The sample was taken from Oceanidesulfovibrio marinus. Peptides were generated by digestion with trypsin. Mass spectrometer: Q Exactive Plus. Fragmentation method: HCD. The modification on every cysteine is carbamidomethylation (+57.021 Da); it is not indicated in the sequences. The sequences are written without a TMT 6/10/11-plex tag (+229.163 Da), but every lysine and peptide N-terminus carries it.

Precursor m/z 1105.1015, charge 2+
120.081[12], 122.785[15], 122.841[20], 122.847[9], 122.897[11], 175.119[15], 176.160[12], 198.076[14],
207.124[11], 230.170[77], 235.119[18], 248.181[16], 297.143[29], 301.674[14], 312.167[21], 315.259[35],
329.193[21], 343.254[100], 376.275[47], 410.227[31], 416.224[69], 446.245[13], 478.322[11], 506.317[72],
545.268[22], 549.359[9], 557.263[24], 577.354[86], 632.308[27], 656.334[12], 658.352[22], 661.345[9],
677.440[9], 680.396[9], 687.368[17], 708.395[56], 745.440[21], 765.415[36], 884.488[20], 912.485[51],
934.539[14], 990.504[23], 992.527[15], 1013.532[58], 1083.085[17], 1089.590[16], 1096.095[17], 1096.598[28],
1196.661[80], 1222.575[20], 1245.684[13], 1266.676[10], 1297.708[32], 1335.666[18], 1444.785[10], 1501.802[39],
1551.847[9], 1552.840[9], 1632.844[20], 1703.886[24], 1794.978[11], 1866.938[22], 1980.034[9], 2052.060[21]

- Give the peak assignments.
  y1 +R at 175.119 | y3 +PG at 329.193 | y4 +S at 416.224 | y5 +E at 545.268 | y6 +I at 658.352 | y12 at 1196.661 | y13 +T at 1297.708 | y14 +F at 1444.785 | y15 +G at 1501.802 | y16 +M at 1632.844 | y17 +A at 1703.886 | y18 +Y at 1866.938 | b1 +L at 343.254 | b2 +Y at 506.317 | b3 +A at 577.354 | b4 +M at 708.395 | b5 +G at 765.415 | b6 +F at 912.485 | b7 +T at 1013.532 | b13 at 1551.847 | y3-17 at 312.167 | a1 at 315.259 | a2 at 478.322 | a3 at 549.359 | a4 at 680.396 | a6 at 884.488 | p-18^2 at 1096.095 | immonium F at 120.081 | whole tag at 230.170 | p-18^2 13C at 1096.598 | b13 13C at 1552.840

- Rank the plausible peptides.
  LYAMGFTPGTALVIESPGR [0.99]